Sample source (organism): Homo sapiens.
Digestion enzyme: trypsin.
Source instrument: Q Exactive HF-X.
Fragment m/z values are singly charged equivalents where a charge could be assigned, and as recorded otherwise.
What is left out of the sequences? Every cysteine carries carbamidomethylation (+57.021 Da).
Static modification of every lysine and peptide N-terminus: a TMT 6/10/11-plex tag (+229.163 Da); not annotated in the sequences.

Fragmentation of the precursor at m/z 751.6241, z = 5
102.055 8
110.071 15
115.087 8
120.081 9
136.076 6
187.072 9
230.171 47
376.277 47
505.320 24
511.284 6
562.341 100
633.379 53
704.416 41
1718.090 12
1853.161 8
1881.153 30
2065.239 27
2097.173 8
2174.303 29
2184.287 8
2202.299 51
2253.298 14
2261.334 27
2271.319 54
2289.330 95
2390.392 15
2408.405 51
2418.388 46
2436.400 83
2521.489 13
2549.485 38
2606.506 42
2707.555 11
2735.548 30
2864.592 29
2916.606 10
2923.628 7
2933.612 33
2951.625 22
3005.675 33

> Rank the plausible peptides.
- MLISSIKEKYPSHSFIGEESVAAGEK [0.99]

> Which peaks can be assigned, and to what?
  562.341 y3
  2289.330 b14
  2436.400 b15
  2271.319 b14-H2O
  633.379 y4
  2408.405 a15
  2202.299 b13
  376.277 y1
  230.171 whole tag
  2418.388 b15-H2O
  2606.506 b17
  704.416 y5
  2549.485 b16
  2933.612 b20-H2O
  2735.548 b18
  1881.153 b10
  2174.303 a13
  2864.592 b19
  2065.239 b12
  2261.334 a14
  505.320 y2
  2951.625 b20
  110.071 immonium H
  2521.489 a16
  1718.090 b9
  2707.555 a18
  120.081 immonium F
  187.072 GE internal
  2184.287 b13-H2O
  102.055 immonium E
  1853.161 a10
  2923.628 a20
  136.076 immonium Y

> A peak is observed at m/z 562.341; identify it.
Assignment for m/z 562.341: y3, i.e. the last 3 residues (GEK), charge 1+.

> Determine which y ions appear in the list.
y1, y2, y3, y4 and y5.